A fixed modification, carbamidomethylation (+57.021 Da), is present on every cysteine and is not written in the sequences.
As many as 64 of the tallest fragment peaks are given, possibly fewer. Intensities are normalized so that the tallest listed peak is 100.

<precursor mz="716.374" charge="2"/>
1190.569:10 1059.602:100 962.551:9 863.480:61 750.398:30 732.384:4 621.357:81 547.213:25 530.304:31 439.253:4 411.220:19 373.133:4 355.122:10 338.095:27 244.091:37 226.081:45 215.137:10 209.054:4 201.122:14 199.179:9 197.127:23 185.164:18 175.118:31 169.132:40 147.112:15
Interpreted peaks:
147.112	y1+
169.132	PV-CO internal
197.127	PV internal
215.137	IT internal
226.081	b2-H2O+
244.091	b2+
355.122	b3-H2O+
373.133	b3+
411.220	y3+
439.253	EPVL internal
530.304	y9++
621.357	y5+
732.384	y6-H2O+
750.398	y6+
863.480	y7+
962.551	y8+
1059.602	y9+
Likeliest peptide: ENEPVLEPITYK, 0.99
Modifications: none | Formula: C65H102N14O22 | Theoretical neutral mass: 1430.7293 Da | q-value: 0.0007 | Precursor neutral mass: 1430.733 Da | Order taken from the database: E1-N2, P8-I9, T10-Y11

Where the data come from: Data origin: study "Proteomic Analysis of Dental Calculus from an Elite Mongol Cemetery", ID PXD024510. Experimental condition: organism: Homo sapiens; material: dental calculus (archaeological); extract: SP3 protein extraction, trypsin digest. The proteins underwent trypsin digestion. Instrument: Q Exactive.